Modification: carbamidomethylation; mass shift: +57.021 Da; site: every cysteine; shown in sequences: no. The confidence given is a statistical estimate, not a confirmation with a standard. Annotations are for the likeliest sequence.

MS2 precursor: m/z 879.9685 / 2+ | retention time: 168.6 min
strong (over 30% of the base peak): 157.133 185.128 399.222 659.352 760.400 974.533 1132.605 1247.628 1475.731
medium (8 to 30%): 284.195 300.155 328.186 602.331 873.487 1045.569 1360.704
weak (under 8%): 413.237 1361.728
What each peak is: y5 = 602.331, y6 = 659.352, y7 = 760.400, y8 = 873.487, y9 = 974.533, y10 = 1045.569, y11 = 1132.605, y12 = 1247.628, y13 = 1360.704, y14 = 1475.731, b2 = 185.128, b3 = 284.195, b4 = 399.222, a2 = 157.133, internal-LVD = 328.186
Proposed sequence: ALVDLDSATLTGPQMVK (prob. 98%)
PTMs: none
Share of listed intensity explained: 97%
Cleavages seen: 11 of 16
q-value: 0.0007
Taxon: Pseudomonas putida
Residues the ladder does not order: A1-L2, P13-K17

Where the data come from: Sample origin: Pseudomonas putida KT2440. The sample: strain: PaW85 (KT2440 isogenic); material: whole cells; genotype: truA deletion; medium: M9 glucose + casamino acids; time: mid-log phase. The peptides come from proteins digested with trypsin. Source instrument: LTQ Orbitrap XL.